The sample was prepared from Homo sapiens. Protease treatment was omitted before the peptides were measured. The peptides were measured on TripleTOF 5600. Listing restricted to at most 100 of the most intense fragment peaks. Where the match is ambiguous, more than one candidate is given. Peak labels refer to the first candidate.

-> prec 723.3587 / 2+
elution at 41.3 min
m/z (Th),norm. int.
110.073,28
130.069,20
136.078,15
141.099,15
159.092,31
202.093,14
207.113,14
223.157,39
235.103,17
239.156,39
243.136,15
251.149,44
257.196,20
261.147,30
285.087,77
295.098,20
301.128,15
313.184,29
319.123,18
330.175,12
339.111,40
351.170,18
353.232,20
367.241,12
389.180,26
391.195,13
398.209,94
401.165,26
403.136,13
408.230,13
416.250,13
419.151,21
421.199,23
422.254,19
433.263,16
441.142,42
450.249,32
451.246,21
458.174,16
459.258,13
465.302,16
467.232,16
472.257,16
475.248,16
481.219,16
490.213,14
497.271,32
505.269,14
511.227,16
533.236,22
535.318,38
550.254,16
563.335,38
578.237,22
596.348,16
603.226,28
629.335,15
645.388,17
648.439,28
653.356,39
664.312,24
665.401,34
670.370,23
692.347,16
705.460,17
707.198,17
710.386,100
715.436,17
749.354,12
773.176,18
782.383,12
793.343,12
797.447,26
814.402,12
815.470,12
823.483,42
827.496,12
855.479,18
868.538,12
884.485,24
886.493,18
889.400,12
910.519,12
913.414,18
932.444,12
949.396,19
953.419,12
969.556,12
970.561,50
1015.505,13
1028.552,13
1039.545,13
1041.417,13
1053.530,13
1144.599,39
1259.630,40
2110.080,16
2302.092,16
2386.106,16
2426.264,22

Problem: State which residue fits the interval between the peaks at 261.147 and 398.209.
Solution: Observed 137.062, residue mass 137.059, matched to histidine (H).

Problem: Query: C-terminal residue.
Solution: It is glutamate (E).

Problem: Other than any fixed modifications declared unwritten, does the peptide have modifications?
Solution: None.

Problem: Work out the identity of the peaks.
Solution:
261.147	y2
398.209	y3
497.271	y4
596.348	y5
653.356	y6
710.386	y7
823.483	y8
970.561	y9
1144.599	y11
1259.630	y12
793.343	b7
243.136	y2-H2O
692.347	y7-H2O
1039.545	y10-H2O
458.174	b4-H2O
313.184	int(GGVV)
110.073	imm. H
159.092	imm. W

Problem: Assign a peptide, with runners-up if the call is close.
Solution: WDSSFLGGVVHLE
Reliability: 0.99
Other possibilities: none close

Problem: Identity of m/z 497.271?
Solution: The ion at m/z 497.271 is y4, corresponding to the last 4 residues (VHLE), charge 1+.